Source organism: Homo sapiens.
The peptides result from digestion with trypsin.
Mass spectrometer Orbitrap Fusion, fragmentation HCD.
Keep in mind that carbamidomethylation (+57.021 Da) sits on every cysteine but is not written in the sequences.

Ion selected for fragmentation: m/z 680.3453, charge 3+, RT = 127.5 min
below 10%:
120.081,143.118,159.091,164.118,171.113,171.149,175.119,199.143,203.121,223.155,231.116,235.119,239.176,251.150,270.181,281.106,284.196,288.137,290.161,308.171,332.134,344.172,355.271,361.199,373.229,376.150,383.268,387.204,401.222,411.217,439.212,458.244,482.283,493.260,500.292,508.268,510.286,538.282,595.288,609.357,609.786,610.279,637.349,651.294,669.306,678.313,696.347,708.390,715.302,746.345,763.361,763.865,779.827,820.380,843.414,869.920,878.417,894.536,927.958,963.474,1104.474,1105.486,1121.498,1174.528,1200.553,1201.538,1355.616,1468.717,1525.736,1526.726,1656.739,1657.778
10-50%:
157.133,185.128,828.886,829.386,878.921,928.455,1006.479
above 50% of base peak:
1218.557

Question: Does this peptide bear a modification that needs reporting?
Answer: No.

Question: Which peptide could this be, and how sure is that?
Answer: {"LAVVMGLHPDYFTSFWR": 0.99}

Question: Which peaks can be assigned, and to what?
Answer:
| m/z | ion |
|---|---|
| 120.081 | immonium F |
| 143.118 | internal AV-28 |
| 157.133 | a2 |
| 159.091 | immonium W |
| 171.113 | internal AV |
| 171.149 | internal VV-28 |
| 175.119 | y1 |
| 185.128 | b2 |
| 199.143 | internal VV |
| 203.121 | internal VM-28 |
| 223.155 | internal LH-28 |
| 231.116 | internal VM |
| 235.119 | internal HP |
| 251.150 | internal LH |
| 270.181 | internal AVV |
| 284.196 | b3 |
| 288.137 | internal VMG |
| 308.171 | internal GLH |
| 344.172 | y2-17 |
| 355.271 | a4 |
| 361.199 | y2 |
| 376.150 | internal PDY |
| 383.268 | b4 |
| 387.204 | internal VVMG |
| 401.222 | internal AVVM |
| 439.212 | internal MGLH |
| 508.268 | y3 |
| 609.786 | y9^2+ |
| 669.306 | y10-18^2+ |
| 678.313 | y10^2+ |
| 696.347 | y5 |
| 763.361 | y12^2+ |
| 763.865 | y12^2+ M+1 |
| 820.380 | y13-17^2+ |
| 828.886 | y13^2+ |
| 829.386 | y13^2+ M+1 |
| 843.414 | y6 |
| 878.417 | y14^2+ |
| 878.921 | y14^2+ M+1 |
| 927.958 | y15^2+ |
| 928.455 | y15^2+ M+1 |
| 963.474 | y16^2+ |
| 1006.479 | y7 |
| 1104.474 | y8-17 |
| 1105.486 | y8-17 M+1 |
| 1121.498 | y8 |
| 1200.553 | y9-18 |
| 1201.538 | y9-17 |
| 1218.557 | y9 |
| 1355.616 | y10 |
| 1468.717 | y11 |
| 1525.736 | y12 |

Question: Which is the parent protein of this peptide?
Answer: Sestrin-2 (SESN2, P58004), residues 79 to 95.